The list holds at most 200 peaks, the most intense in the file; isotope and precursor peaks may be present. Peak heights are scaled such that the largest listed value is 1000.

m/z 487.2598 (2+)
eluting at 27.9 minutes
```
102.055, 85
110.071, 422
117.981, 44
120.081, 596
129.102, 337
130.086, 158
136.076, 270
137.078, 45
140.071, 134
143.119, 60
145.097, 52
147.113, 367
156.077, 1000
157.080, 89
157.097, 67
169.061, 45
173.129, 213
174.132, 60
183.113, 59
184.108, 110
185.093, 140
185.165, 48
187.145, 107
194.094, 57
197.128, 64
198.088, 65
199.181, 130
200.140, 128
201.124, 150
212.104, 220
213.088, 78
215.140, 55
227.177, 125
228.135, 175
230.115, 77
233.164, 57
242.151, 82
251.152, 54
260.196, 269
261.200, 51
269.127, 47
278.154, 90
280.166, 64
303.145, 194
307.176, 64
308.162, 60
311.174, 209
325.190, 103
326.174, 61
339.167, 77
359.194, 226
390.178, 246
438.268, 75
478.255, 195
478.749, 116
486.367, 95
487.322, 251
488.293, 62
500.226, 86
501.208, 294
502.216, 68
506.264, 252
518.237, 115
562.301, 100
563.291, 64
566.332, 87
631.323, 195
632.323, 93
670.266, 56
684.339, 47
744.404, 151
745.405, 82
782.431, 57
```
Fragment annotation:
y1 +H	156.08
y2 +F	303.15
y3 +S	390.18
y4 +Q	518.24
y5 +L	631.32
y6 +L	744.40
b2 +QT	230.12
y4-18	500.23
y4-17	501.21
b2-18	212.10
b2-17	213.09
b3-18	325.19
b3-17	326.17
b4-18	438.27
b5-18	566.33
prec-18^2+	478.26
prec-17^2+	478.75
internal-TL-28	187.15
internal-TL-18	197.13
internal-LL-28	199.18
internal-TL	215.14
internal-LL	227.18
internal-LQ	242.15
immonium H	110.07
immonium F	120.08
y1 isotope	157.08
y4-17 isotope	502.22
y5 isotope	632.32
y6 isotope	745.41
Candidates, best first:
1. QTLLQSFH (confidence 99%)
Modifications: none | Calculated monoisotopic mass: 972.5029 Da | Precursor mass error: +2.2 ppm | Share of listed intensity explained: 50% | Backbone bonds with an ion: 6 of 7 | Neutral mass: 972.505 Da | Peptide ends: one end was not made by the enzyme | Residues whose order the peaks leave open: Q1-T2

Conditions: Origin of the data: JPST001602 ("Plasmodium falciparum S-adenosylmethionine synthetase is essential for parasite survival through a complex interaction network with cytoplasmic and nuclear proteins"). Sample details: organism: Plasmodium falciparum; strain: NF54; extract: streptavidin pull-down of biotinylated proteins; method: nanoLC-MS/MS Orbitrap Exploris 480 DDA positive mode. Digestion of the proteins employed trypsin. Ion dissociation was performed by HCD.